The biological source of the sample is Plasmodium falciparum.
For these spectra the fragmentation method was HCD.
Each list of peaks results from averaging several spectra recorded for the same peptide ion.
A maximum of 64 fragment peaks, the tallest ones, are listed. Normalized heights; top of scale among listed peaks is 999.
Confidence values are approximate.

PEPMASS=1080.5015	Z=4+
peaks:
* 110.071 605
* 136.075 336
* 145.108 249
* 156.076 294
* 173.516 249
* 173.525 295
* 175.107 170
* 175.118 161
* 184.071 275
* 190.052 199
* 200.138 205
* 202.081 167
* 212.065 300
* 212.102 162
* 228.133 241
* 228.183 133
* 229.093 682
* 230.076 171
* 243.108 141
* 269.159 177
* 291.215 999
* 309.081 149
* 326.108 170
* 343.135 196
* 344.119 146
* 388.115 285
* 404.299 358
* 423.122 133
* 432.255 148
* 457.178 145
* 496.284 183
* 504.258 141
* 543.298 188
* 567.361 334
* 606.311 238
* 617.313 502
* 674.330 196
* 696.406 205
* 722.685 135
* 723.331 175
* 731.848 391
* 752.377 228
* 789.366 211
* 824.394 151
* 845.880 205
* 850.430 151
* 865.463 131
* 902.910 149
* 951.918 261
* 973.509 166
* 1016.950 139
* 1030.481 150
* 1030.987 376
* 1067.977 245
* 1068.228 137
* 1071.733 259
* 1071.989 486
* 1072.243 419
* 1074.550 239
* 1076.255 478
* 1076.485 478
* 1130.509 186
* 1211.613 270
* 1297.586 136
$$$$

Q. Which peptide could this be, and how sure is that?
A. [iTRAQ4plex]-MVEK[iTRAQ4plex]NNNDNDNNNNNNINMDNNFIHTNYEYIK[iTRAQ4plex]
ID confidence: 99%
Next best: -

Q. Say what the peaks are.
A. Imm-H = 110.071, Imm-Y = 136.075, whole tag = 145.108, int NI-CO = 200.138, int ND-CO = 202.081, int NI = 228.133, int NN = 229.093, int ND = 230.076, y1 = 291.215, int NNN = 343.135, int NND = 344.119, y2 = 404.299, int NNNN = 457.178, b3 = 504.258, y3 = 567.361, y8++ = 606.311, b8++ = 617.313, b9++ = 674.330, y4 = 696.406, b10-NH3++ = 723.331, b10++ = 731.848, b12++ = 845.880, y12++ = 850.430, b13++ = 902.910, y6 = 973.509, b15++ = 1016.950, y15++ = 1030.481, y7 = 1074.550, precursor-NH3++++ = 1076.255, b17++ = 1130.509, y8 = 1211.613

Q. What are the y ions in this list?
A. y1, y2, y3, y4, y6, y7, y8, y12 and y15.

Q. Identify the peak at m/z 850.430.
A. That peak, m/z 850.430, is y12++: the last 12 residues (NNFIHTNYEYIK), charge 2+.

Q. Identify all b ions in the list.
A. b3, b8, b9, b10, b12, b13, b15 and b17.